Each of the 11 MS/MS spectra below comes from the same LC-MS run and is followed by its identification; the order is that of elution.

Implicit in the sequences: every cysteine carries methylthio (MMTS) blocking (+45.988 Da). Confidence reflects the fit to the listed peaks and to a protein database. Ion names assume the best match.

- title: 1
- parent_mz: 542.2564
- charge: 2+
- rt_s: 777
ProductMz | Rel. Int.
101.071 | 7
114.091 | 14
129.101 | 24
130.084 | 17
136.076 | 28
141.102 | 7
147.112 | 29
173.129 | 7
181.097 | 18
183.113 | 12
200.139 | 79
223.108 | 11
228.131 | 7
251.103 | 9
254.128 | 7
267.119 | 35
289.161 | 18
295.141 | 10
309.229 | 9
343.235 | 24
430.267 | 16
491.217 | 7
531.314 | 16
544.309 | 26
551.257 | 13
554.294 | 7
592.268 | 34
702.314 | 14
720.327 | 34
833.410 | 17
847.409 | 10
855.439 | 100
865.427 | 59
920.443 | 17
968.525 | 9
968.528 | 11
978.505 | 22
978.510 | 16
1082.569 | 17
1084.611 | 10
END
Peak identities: 289.16 y2, 491.22 y4, 592.27 y5, 720.33 y6, 833.41 y7, 920.44 y8, 251.10 b2, 702.31 y6-H2O, 223.11 a2, 101.07 imm Q, 136.08 imm Y
Assignment: YSIQTSDNR
Estimated confidence: high

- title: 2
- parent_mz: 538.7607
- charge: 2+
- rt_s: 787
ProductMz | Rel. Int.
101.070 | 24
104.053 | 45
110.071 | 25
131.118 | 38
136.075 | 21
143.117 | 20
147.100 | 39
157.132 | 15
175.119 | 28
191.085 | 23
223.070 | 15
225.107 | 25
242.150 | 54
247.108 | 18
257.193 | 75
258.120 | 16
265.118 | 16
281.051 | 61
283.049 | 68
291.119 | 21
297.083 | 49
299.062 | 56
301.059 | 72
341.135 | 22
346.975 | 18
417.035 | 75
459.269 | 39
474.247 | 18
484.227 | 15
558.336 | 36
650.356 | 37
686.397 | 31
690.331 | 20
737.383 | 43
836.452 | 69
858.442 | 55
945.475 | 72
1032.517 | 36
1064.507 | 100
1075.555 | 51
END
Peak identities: 175.12 y1, 459.27 y4, 558.34 y5, 686.40 y6, 858.44 y8, 945.48 y9, 191.09 a2, 101.07 imm Q, 104.05 imm M
Assignment: MSGDQVANVR
Estimated confidence: high

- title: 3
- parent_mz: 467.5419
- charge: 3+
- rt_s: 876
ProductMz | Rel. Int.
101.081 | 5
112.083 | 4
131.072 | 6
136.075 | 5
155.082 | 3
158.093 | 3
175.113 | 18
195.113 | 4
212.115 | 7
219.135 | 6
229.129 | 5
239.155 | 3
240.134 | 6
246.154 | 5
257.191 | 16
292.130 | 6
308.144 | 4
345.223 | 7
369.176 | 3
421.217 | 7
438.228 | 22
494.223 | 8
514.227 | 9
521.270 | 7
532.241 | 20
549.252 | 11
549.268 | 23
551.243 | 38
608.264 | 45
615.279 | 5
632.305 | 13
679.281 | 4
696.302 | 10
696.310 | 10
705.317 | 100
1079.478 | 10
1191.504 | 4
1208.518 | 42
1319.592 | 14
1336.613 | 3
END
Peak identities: 246.15 y2, 345.22 y3, 494.22 y4, 551.24 y5, 608.26 y6, 705.32 y7, 549.27 b4, 696.30 b5, 158.09 y1-NH3, 229.13 y2-NH3, 1079.48 y10-CH4SO, 1208.52 y11-CH4SO, 240.13 b2-H2O, 532.24 b4-NH3, 632.31 b5-CH4SO, 679.28 b5-NH3, 521.27 a4, 155.08 PG internal, 292.13 YQ internal, 136.08 imm Y
Assignment: KEYQM[Oxidation]PGGCVAR
Estimated confidence: high

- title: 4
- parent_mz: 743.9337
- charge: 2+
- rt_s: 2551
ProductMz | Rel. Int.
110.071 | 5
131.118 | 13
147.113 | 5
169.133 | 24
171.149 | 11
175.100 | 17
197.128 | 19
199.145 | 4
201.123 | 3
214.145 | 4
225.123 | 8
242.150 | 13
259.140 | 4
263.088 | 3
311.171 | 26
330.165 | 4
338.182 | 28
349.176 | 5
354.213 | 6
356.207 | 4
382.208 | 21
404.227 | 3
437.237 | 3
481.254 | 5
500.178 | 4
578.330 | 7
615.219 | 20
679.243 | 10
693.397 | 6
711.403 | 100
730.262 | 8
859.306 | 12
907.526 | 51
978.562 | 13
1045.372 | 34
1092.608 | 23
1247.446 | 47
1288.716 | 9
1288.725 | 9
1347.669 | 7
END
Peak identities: 147.11 y1, 711.40 y6, 907.53 y8, 978.56 y9, 1092.61 y10, 1288.73 y12, 199.15 b2, 693.40 y6-H2O, 171.15 a2, 311.17 PVN internal, 382.21 PVNA internal, 437.24 PPEL internal, 578.33 PVNAPV internal
Assignment: VVPVNAPVPPELQK
Estimated confidence: fairly high

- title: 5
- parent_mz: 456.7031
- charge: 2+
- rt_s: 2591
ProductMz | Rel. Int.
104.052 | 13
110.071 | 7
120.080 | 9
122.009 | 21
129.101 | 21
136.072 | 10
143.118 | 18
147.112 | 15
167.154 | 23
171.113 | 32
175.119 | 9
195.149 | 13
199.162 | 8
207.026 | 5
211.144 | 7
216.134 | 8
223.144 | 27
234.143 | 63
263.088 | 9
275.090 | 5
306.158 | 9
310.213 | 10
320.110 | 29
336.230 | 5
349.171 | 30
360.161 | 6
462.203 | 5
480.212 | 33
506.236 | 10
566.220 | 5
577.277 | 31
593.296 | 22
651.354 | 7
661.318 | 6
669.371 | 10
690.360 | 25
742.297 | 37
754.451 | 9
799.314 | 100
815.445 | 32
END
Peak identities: 147.11 y1, 234.14 y2, 349.17 y3, 480.21 y4, 593.30 y5, 742.30 y6, 799.31 y7, 171.11 b2, 320.11 b3, 129.10 y1-H2O, 216.13 y2-H2O, 462.20 y4-H2O, 143.12 a2, 207.03 GC internal, 263.09 CL internal, 360.16 LMD internal, 104.05 imm M
Assignment: LGCLMDSK
Estimated confidence: high

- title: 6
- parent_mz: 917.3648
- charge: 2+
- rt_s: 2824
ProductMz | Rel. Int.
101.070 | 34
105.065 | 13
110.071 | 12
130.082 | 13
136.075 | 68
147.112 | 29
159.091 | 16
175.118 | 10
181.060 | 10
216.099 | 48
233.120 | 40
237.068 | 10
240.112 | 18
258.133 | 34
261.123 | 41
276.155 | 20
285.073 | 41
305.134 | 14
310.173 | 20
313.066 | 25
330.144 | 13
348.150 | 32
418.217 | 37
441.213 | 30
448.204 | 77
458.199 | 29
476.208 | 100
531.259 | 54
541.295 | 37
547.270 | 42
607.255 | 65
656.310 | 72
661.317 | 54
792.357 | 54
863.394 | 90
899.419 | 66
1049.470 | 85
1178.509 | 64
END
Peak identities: 147.11 y1, 276.16 y2, 448.20 y4, 547.27 y5, 661.32 y6, 792.36 y7, 863.39 y8, 1049.47 y9, 1178.51 y10, 313.07 b2, 285.07 a2, 216.10 SQ internal, 101.07 imm Q, 136.08 imm Y, 159.09 imm W
Assignment: YCSQQEWAMNVGDEK
Estimated confidence: high

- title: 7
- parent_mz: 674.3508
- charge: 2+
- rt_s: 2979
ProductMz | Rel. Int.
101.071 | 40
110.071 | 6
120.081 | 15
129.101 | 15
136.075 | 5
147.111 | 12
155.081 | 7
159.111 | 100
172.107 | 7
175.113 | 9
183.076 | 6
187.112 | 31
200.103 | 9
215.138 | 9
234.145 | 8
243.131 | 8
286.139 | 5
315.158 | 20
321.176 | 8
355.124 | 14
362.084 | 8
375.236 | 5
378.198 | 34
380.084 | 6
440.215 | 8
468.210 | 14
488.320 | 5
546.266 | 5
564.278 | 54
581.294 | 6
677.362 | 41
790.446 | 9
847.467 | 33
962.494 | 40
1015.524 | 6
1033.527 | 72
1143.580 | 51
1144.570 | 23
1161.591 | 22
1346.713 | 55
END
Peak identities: 147.11 y1, 234.15 y2, 321.18 y3, 378.20 y4, 564.28 y5, 677.36 y6, 790.45 y7, 847.47 y8, 962.49 y9, 1033.53 y10, 1161.59 y11, 581.29 y11^2, 129.10 y1-H2O, 546.27 y5-H2O, 1015.52 y10-H2O, 1143.58 y11-H2O, 1144.57 y11-NH3, 159.11 a2, 172.11 QA-CO internal, 200.10 QA internal, 286.14 DGL internal, 101.07 imm Q
Assignment: SVQADGLLWGSSK
Estimated confidence: high

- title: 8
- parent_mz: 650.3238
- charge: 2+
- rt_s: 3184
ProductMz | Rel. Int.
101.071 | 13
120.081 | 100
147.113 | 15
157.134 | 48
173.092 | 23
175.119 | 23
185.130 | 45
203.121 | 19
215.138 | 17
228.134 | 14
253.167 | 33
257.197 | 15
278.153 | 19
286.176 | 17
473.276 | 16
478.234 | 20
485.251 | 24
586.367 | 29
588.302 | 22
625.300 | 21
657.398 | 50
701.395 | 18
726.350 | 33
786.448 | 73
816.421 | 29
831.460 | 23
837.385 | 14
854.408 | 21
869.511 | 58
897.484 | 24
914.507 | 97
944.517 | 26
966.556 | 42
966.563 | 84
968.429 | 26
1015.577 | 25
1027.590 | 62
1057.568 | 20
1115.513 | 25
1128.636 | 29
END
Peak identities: 147.11 y1, 278.15 y2, 478.23 y4, 625.30 y5, 726.35 y6, 854.41 y7, 1115.51 y9, 185.13 b2, 837.39 y7-NH3, 157.13 a2, 101.07 imm Q, 120.08 imm F
Assignment: LAFNQTFAEMK
Estimated confidence: high

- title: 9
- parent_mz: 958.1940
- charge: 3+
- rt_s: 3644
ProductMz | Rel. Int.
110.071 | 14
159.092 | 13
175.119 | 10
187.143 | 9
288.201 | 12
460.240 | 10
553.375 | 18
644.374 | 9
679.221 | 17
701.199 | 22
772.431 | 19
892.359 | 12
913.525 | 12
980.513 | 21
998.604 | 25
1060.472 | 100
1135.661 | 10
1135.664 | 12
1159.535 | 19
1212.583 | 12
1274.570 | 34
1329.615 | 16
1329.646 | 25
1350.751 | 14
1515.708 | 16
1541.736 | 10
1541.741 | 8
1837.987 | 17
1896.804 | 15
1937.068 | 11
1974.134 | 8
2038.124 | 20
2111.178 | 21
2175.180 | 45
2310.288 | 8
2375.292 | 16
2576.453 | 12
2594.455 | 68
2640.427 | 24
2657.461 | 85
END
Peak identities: 175.12 y1, 288.20 y2, 644.37 y6, 772.43 y7, 998.60 y9, 1135.66 y10, 1350.75 y12, 1837.99 y17, 1937.07 y18, 2038.12 y19, 2175.18 y20, 2375.29 y22, 2111.18 y20-CH4SO, 2594.46 y25-CH4SO, 2640.43 y25-H2O, 187.14 a2, 110.07 imm H
Assignment: LTPSVSIHTVAVM[Oxidation]GINTHLIQAGVELR
Estimated confidence: fairly high

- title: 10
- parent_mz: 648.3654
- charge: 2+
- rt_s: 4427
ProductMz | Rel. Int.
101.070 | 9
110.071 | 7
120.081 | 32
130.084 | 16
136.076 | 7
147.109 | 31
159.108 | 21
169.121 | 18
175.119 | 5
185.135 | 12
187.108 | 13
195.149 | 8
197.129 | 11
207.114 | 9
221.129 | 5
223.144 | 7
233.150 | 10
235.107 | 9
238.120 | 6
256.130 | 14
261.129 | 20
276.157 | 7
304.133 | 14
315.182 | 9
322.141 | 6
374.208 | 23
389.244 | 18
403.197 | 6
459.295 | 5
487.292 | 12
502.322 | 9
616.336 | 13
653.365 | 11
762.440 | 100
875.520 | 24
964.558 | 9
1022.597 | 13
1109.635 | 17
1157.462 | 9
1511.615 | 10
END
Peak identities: 276.16 y2, 389.24 y3, 502.32 y4, 762.44 y6, 875.52 y7, 1022.60 y8, 1109.64 y9, 187.11 b2, 130.08 y1-NH3, 256.13 b3-H2O, 403.20 b4-H2O, 207.11 SF-CO internal, 235.11 SF internal, 304.13 SSF-H2O internal, 322.14 SSF internal, 374.21 LPY internal, 487.29 LPYI internal, 616.34 PYILE internal, 120.08 imm F, 136.08 imm Y
Assignment: VSSFLPYILEK
Estimated confidence: high

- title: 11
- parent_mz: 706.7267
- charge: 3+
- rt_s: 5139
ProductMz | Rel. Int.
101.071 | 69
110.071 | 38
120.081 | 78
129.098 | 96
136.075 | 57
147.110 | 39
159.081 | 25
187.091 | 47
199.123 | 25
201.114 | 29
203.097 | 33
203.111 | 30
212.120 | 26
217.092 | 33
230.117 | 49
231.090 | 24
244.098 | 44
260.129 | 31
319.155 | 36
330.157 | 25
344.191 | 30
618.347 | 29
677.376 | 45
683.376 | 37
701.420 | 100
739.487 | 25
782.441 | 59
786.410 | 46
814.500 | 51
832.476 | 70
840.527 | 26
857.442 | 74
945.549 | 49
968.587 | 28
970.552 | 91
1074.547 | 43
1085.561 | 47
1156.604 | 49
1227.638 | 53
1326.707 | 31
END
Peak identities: 147.11 y1, 618.35 y6, 832.48 y8, 945.55 y9, 683.38 b8, 782.44 b9, 1074.55 b11, 136.08 imm Y
Assignment: VPLSSAGAVYEVITLEGITAK
Estimated confidence: fairly high
Likely also present: ADQDTMQVAADIATSSHVQK (3+), giving 786.41 y7, 857.44 y8, 1085.56 y10, 1227.64 y12, 1326.71 y13

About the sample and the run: The analysed material came from Acipenser baerii. Protease for the digest: trypsin. MS/MS acquired on Orbitrap Exploris 480.